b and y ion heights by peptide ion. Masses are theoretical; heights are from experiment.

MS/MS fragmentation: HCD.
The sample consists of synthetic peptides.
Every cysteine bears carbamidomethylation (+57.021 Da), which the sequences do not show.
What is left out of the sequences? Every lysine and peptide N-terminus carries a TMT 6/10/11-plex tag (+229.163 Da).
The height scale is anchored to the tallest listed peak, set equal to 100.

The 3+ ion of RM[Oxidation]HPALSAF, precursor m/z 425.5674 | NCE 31
[
	166.086: 100 (y1)
	193.639: 1 (b1²⁺)
	237.123: 11 (y2)
	335.686: 15 (b3²⁺)
	384.213: 9 (b4²⁺)
	386.271: 1 (b1)
	419.731: 71 (b5²⁺)
	476.273: 52 (b6²⁺)
	519.789: 75 (b7²⁺)
	533.307: 3 (b2)
	555.308: 16 (b8²⁺)
	670.366: 8 (b3)
	838.456: 1 (b5)
]

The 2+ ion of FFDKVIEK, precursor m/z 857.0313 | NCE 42
[
	376.276: 75 (y1)
	377.239: 55 (b1)
	498.800: 6 (b4²⁺)
	505.318: 40 (y2)
	524.307: 20 (b2)
	537.868: 34 (y5²⁺)
	548.334: 9 (b5²⁺)
	595.381: 3 (y6²⁺)
	604.876: 2 (b6²⁺)
	618.402: 38 (y3)
	639.334: 100 (b3)
	668.916: 6 (y7²⁺)
	669.397: 4 (b7²⁺)
	717.471: 21 (y4)
	996.592: 37 (b4)
	1074.729: 15 (y5)
	1095.660: 25 (b5)
	1189.756: 3 (y6)
	1208.744: 9 (b6)
	1336.824: 6 (y7)
	1337.787: 9 (b7)
]

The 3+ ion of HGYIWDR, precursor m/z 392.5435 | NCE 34
[
	175.119: 87 (y1)
	184.118: 48 (b1²⁺)
	212.629: 14 (b2²⁺)
	290.146: 20 (y2)
	294.161: 6 (b3²⁺)
	295.158: 2 (y4²⁺)
	367.229: 23 (b1)
	424.251: 76 (b2)
	476.225: 100 (y3)
	587.314: 46 (b3)
	589.309: 36 (y4)
	700.398: 3 (b4)
	752.373: 3 (y5)
	809.394: 2 (y6)
]

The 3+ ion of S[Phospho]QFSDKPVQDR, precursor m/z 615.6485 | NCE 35
[
	175.119: 34 (y1)
	290.146: 2 (y2)
	397.169: 7 (b1)
	418.204: 2 (y3)
	486.295: 45 (y6²⁺)
	543.809: 3 (y7²⁺)
	587.325: 4 (y8²⁺)
	614.326: 9 (y5)
	616.310: 100 (b6²⁺)
	660.859: 5 (y9²⁺)
	672.296: 2 (b3)
	714.370: 1 (b8²⁺)
	724.888: 4 (y10²⁺)
	778.400: 5 (b9²⁺)
	835.913: 4 (b10²⁺)
	874.355: 5 (b5)
]

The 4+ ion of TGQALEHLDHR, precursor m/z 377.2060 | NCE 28
[
	175.119: 16 (y1)
	307.163: 6 (y7³⁺)
	312.178: 100 (y2)
	330.842: 1 (y8³⁺)
	331.218: 30 (b1)
	339.178: 43 (y5²⁺)
	388.239: 61 (b2)
	403.699: 23 (y6²⁺)
	427.205: 14 (y3)
	460.241: 33 (y7²⁺)
	495.759: 23 (y8²⁺)
	516.298: 33 (b3)
	540.289: 23 (y4)
	587.335: 9 (b4)
	677.348: 15 (y5)
	806.390: 8 (y6)
]

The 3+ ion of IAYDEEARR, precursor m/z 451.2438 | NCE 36
[
	166.114: 2 (y2²⁺)
	175.119: 82 (y1)
	201.632: 56 (y3²⁺)
	266.154: 22 (y4²⁺)
	330.675: 70 (y5²⁺)
	331.220: 6 (y2)
	343.254: 48 (b1)
	388.188: 5 (y6²⁺)
	402.257: 8 (y3)
	414.291: 100 (b2)
	469.720: 9 (y7²⁺)
	505.239: 31 (y8²⁺)
	531.300: 6 (y4)
	577.355: 32 (b3)
	660.342: 7 (y5)
	692.382: 86 (b4)
	775.369: 4 (y6)
	821.424: 18 (b5)
	938.433: 4 (y7)
	950.467: 13 (b6)
	1009.470: 6 (y8)
	1021.504: 4 (b7)
]

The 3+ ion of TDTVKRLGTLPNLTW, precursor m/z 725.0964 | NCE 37
[
	205.097: 50 (y1)
	306.145: 41 (y2)
	331.218: 3 (b1)
	446.245: 22 (b2)
	502.313: 1 (b5²⁺)
	580.364: 8 (b6²⁺)
	630.325: 4 (y5)
	636.906: 2 (b7²⁺)
	646.361: 1 (b4)
	665.416: 2 (b8²⁺)
	715.940: 13 (b9²⁺)
	764.464: 12 (y11²⁺)
	772.482: 21 (b10²⁺)
	821.009: 4 (b11²⁺)
	864.522: 17 (y13²⁺)
	878.030: 100 (b12²⁺)
	922.036: 2 (y14²⁺)
	934.572: 18 (b13²⁺)
	985.096: 8 (b14²⁺)
]

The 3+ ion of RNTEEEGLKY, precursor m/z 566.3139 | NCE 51
[
	182.081: 32 (y1)
	193.639: 44 (b1²⁺)
	250.661: 23 (b2²⁺)
	365.706: 35 (b4²⁺)
	386.271: 72 (b1)
	430.227: 44 (b5²⁺)
	494.749: 28 (b6²⁺)
	500.314: 11 (b2)
	523.259: 37 (b7²⁺)
	539.339: 100 (y2)
	601.362: 13 (b3)
	652.423: 14 (y3)
	709.445: 27 (y4)
	730.405: 30 (b4)
	838.487: 16 (y5)
	859.447: 38 (b5)
	988.490: 32 (b6)
	1045.511: 38 (b7)
	1158.595: 19 (b8)
]

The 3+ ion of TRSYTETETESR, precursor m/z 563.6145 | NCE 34
[
	175.119: 37 (y1)
	244.163: 18 (b2²⁺)
	262.151: 100 (y2)
	287.679: 10 (b3²⁺)
	331.218: 4 (b1)
	361.669: 1 (y6²⁺)
	369.211: 3 (b4²⁺)
	391.194: 8 (y3)
	419.735: 7 (b5²⁺)
	484.256: 30 (b6²⁺)
	492.241: 39 (y4)
	534.780: 18 (b7²⁺)
	599.301: 53 (b8²⁺)
	621.284: 25 (y5)
	649.825: 36 (b9²⁺)
	679.813: 3 (y11²⁺)
	714.346: 60 (b10²⁺)
	722.332: 47 (y6)
	757.862: 19 (b11²⁺)
	851.374: 22 (y7)
	952.422: 16 (y8)
	967.505: 6 (b6)
	1068.552: 3 (b7)
	1115.485: 7 (y9)
	1197.595: 7 (b8)
	1202.517: 8 (y10)
]